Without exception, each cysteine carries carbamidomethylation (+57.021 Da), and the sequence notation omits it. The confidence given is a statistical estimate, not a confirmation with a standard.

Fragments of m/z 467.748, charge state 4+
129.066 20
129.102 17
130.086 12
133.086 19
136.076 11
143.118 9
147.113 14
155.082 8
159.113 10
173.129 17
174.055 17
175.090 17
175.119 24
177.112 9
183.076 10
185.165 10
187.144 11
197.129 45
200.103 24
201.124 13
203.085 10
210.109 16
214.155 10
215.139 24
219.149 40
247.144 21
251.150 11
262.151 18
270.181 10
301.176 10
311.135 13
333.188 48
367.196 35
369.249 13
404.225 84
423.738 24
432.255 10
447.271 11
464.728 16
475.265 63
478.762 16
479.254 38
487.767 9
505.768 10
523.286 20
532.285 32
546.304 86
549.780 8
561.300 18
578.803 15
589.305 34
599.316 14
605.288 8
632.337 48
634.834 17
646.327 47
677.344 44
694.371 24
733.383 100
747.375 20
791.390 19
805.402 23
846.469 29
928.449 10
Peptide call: EILHAMQAQITAEREK
Reliability: 99%
Modified residues: none
Molecular formula: C79H134N24O26S
Backbone bonds with an ion: 9 of 15
From protein: Membrane protease subunits, stomatin/prohibitin homologs (H16_A2036, Q0KA35)
Protein positions: 172-187
Taxon: Cupriavidus necator
Order not fixed by the main ion series: E1-H4, A5-Q7, R14-E15
Labelled peaks:
- y1 +K, 147.113
- y3 +RE, 432.255
- y4 +E, 561.300
- y5 +A, 632.337
- y6 +T, 733.383
- y6(2+), 367.196
- y7 +I, 846.469
- y7(2+), 423.738
- y8(2+) +Q, 487.767
- y9(2+) +A, 523.286
- b4(2+), 247.144
- y1-H2O, 129.102
- y1-NH3, 130.086
- y8-H2O(2+), 478.762
- y8-NH3(2+), 479.254
- y10-NH3(2+), 578.803
- b4-H2O, 475.265
- b5-H2O, 546.304
- b6-H2O, 677.344
- b7-H2O, 805.402
- a2, 215.139
- internal-AM-CO, 175.090
- internal-QA, 200.103
- internal-AM, 203.085
- internal-LH, 251.150

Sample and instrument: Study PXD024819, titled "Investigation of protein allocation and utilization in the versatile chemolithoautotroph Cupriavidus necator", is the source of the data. organism=Cupriavidus necator H16. Peptides were produced with trypsin as the protease. The spectra come from Q Exactive HF, and fragmentation was by HCD.